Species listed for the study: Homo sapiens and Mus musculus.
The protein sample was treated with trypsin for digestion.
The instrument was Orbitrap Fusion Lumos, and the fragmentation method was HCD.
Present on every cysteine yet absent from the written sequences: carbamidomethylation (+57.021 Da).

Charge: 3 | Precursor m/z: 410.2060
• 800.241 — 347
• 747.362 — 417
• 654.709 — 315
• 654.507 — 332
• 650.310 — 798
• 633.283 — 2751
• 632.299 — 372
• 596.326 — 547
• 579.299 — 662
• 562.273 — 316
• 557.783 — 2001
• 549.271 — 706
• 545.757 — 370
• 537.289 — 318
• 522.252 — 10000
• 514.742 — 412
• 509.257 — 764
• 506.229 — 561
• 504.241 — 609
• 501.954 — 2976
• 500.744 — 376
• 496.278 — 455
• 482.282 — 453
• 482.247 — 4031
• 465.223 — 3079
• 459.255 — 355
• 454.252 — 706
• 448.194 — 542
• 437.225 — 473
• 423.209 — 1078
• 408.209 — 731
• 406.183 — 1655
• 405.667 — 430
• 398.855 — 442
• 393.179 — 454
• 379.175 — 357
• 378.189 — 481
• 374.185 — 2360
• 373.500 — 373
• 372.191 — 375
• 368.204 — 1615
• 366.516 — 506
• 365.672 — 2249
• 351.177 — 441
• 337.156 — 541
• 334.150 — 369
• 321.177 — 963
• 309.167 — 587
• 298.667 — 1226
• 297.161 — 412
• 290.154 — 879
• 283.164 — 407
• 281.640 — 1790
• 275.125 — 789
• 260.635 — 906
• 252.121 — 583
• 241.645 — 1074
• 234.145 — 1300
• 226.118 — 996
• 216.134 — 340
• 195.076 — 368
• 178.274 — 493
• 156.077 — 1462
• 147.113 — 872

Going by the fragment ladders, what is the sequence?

At charge 3+, a precursor m/z of 410.2060 gives a neutral mass of 1227.596 Da.

Beginning at water plus a proton (19.018), read the y ions from the C-terminus:
y1 147.113: +128.095 = K
y2 234.145: +87.032 = S
y3 321.177: +87.032 = S
y4 408.209: +87.032 = S
y(n) 522.252: +114.043 = perhaps N, or G + G
y(n) 650.310: +128.058 = Q
y(n) 747.362: +97.052 = P
Interval from the last y ion to the full peptide (MH+): 481.24 = a stretch of undetermined residues

b series, N-terminal residue first, counted from a proton (1.007):
b(n) 368.204: +367.197 = a stretch of undetermined residues
b(n) 482.247: +114.043 = N
b(n) 579.299: +97.052 = P

Partial sequence: (367.197 Da)NPQ(114.043 Da)SSSK.

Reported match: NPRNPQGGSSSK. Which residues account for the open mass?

367.197: NPR, 367.197 by calculation
114.043: GG, 114.043 by calculation
Total: 1227.596 Da calculated, 1227.596 Da from the precursor.

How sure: 99%
Annotated peaks: 147.11 y1; 195.08 b2-NH3; 216.13 y2-H2O; 226.12 int PQ; 234.15 y2; 281.64 b5-NH3++; 290.15 b5++; 321.18 y3; 351.18 b3-NH3; 365.67 y8-NH3++; 368.20 b3; 372.19 y11+++; 374.19 y8++; 408.21 y4; 454.25 a4; 482.25 b4; 500.74 y10-NH3++; 504.24 y6-H2O; 509.26 y10++; 522.25 y6; 549.27 y11-NH3++; 557.78 y11++; 562.27 b5-NH3; 579.30 b5; 632.30 y7-H2O; 633.28 y7-NH3; 650.31 y7; 747.36 y8